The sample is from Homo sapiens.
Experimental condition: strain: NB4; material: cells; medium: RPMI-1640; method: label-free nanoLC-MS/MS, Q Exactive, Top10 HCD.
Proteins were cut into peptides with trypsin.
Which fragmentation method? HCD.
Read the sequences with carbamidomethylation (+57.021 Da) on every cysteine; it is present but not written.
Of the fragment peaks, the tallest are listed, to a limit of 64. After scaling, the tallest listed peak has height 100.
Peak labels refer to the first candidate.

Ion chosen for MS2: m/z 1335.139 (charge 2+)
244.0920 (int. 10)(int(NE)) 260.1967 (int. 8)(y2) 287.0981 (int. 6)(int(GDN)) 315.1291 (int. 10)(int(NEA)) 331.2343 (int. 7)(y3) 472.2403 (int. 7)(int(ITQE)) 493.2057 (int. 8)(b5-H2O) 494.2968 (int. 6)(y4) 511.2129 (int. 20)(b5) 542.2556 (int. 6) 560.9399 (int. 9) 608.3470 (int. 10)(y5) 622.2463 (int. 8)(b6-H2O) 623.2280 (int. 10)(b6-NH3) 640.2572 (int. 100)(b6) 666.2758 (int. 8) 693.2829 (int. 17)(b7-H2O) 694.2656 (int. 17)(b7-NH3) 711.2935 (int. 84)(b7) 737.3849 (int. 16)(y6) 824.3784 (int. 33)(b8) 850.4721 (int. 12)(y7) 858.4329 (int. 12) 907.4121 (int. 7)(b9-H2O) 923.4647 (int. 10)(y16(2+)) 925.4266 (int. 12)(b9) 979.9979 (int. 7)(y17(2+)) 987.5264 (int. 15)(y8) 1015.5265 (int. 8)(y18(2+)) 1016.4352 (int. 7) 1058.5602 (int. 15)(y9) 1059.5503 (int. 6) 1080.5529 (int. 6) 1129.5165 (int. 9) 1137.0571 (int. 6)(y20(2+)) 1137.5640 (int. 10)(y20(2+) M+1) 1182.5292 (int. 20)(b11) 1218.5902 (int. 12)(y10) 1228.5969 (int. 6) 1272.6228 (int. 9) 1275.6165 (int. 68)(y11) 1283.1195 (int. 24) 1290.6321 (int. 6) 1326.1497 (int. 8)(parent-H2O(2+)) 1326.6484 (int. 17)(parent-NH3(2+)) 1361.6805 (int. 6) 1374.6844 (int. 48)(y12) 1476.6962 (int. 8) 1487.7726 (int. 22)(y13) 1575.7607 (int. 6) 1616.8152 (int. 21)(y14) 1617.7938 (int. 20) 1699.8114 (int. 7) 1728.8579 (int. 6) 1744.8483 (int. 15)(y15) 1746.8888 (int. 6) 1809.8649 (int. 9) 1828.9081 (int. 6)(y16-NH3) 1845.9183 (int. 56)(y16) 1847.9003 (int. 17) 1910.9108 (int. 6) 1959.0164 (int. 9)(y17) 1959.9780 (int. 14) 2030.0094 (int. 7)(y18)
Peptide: [Gln->pyro-Glu]-QLGDNEAITQEIVGCAHLENYALK (highly likely, 90%)
Calculated monoisotopic mass: 2668.2803 Da | Cleavages seen: 19 of 23 | Source protein: Vacuolar protein sorting-associated protein VTA1 homolog (VTA1, Q9NP79) | Protein's organism: Homo sapiens | Observed mass: 2668.263 Da